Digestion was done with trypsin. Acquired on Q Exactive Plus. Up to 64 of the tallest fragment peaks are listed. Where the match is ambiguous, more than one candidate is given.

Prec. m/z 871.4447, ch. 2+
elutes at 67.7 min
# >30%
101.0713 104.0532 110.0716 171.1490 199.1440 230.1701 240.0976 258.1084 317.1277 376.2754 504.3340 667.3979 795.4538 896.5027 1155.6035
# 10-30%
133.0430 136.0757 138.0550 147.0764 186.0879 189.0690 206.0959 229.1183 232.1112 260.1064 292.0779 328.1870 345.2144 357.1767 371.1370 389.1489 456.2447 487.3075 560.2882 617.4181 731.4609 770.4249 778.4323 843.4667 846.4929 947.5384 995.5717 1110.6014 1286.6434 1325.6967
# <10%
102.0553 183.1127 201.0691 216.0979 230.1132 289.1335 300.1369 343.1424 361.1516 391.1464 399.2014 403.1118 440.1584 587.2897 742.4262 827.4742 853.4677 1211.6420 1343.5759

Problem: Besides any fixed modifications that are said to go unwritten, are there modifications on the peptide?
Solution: Yes - carbamidomethylation on C6 and a TMT 6/10/11-plex tag on K12.

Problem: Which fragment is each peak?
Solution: 376.28 = y1 | 504.33 = y2 | 667.40 = y3 | 795.45 = y4 | 896.50 = y5 | 995.57 = y6 | 1155.60 = y7 | 1286.64 = y8 | 199.14 = b2 | 328.19 = b3 | 456.24 = b4 | 587.29 = b5 | 487.31 = y2-NH3 | 778.43 = y4-NH3 | 171.15 = a2 | 229.12 = internal-VE | 230.11 = internal-TQ | 232.11 = internal-QM-CO | 240.10 = internal-EQ-H2O | 258.11 = internal-EQ | 260.11 = internal-QM | 292.08 = internal-MC[Carbamidomethyl] | 343.14 = internal-C[Carbamidomethyl]VT-H2O | 357.18 = internal-VEQ | 361.15 = internal-C[Carbamidomethyl]VT | 371.14 = internal-EQM-H2O | 389.15 = internal-EQM | 391.15 = internal-MC[Carbamidomethyl]V | 101.07 = immonium Q | 102.06 = immonium E | 104.05 = immonium M | 133.04 = immonium C(cam) | 136.08 = immonium Y | 230.17 = whole tag

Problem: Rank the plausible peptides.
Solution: VVEQMC[Carbamidomethyl]VTQYQK[TMT6plex] (99%)

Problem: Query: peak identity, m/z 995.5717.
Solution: The annotation at m/z 995.5717 is y6, which stands for the last 6 residues (VTQYQK), charge 1+.

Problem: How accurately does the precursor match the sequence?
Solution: A theoretical m/z of 871.4444 puts the error at +0.4 ppm.